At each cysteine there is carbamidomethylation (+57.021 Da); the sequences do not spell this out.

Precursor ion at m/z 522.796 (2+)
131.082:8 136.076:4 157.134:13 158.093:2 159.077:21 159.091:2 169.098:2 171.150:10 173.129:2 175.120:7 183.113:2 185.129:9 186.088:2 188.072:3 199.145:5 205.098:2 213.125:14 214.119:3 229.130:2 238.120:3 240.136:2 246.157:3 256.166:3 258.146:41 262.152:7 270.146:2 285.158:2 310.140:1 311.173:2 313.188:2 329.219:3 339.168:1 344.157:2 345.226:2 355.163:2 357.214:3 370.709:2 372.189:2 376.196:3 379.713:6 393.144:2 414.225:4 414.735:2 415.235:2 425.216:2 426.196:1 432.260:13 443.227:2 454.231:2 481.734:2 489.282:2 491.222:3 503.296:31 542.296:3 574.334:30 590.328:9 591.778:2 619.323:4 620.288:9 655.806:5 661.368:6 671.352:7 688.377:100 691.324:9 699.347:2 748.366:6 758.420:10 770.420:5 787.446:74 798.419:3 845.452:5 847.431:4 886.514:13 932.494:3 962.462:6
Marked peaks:
175.12: y1
246.16: y2
345.23: y3
432.26: y4
503.30: y5
574.33: y6
688.38: y7
787.45: y8
886.51: y9
159.08: b2
258.15: b3
357.21: b4
542.30: b6
158.09: y1-NH3
229.13: y2-NH3
415.24: y4-NH3
671.35: y7-NH3
770.42: y8-NH3
240.14: b3-H2O
454.23: b5-NH3
131.08: a2
329.22: a4
171.15: internal VV-CO
186.09: internal NA
199.15: internal VV
214.12: internal VN
285.16: internal VNA
313.19: internal VVN
344.16: internal NAAS
Rank 1: SAVVNAASVAR 0.99
Monoisotopic mass: 1043.5724 Da
Bonds covered: 9 of 10
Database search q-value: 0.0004
Precursor neutral mass: 1043.577 Da
Residues the ladder does not order: S1-A2

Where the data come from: Digested with trypsin. The measurements used Q Exactive as the mass spectrometer and HCD for fragmentation.